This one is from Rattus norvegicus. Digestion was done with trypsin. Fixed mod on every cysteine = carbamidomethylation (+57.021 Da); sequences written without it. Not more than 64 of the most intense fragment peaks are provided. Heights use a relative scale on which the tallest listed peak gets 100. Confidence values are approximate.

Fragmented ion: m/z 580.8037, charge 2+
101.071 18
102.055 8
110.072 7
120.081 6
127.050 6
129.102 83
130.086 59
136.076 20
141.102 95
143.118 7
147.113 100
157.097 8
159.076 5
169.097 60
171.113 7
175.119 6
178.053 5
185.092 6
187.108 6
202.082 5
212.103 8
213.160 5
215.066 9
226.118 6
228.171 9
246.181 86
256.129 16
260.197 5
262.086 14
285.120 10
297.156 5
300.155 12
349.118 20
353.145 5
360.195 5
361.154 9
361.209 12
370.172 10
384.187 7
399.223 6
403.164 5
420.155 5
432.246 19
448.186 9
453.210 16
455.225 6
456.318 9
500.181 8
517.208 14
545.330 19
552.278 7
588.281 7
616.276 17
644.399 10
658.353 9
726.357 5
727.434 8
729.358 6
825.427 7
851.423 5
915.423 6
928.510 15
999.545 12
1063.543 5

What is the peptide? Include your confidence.
PASNM[Oxidation]VIADVK
How sure: 0.99

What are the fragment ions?
147.113 y1 | 141.102 a2 | 246.181 y2 | 129.102 y1-H2O | 169.097 b2 | 130.086 y1-NH3 | 349.118 int(SNM[Oxidation]) | 545.330 y5 | 432.246 y4 | 616.276 b6 | 256.129 b3 | 453.210 b5-CH4SO | 928.510 y9-CH4SO | 517.208 b5 | 262.086 int(NM[Oxidation]) | 361.209 y3 | 999.545 y10-CH4SO | 300.155 int(IAD) | 644.399 y6 | 370.172 b4 | 448.186 int(SNM[Oxidation]V) | 361.154 int(NM[Oxidation]V) | 228.171 y2-H2O | 500.181 b5-NH3 | 727.434 y7-CH4SO | 552.278 b6-CH4SO | 588.281 a6 | 915.423 b9 | 399.223 int(VIAD) | 729.358 b7 | 360.195 int(M[Oxidation]VI) | 202.082 int(SN) | 353.145 b4-NH3 | 213.160 int(VI) | 159.076 int(AS) | 420.155 int(ASNM[Oxidation]) | 851.423 b9-CH4SO | 1063.543 y10

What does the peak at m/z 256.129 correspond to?
At m/z 256.129 the ion is b3, which denotes the first 3 residues (PAS), charge 1+.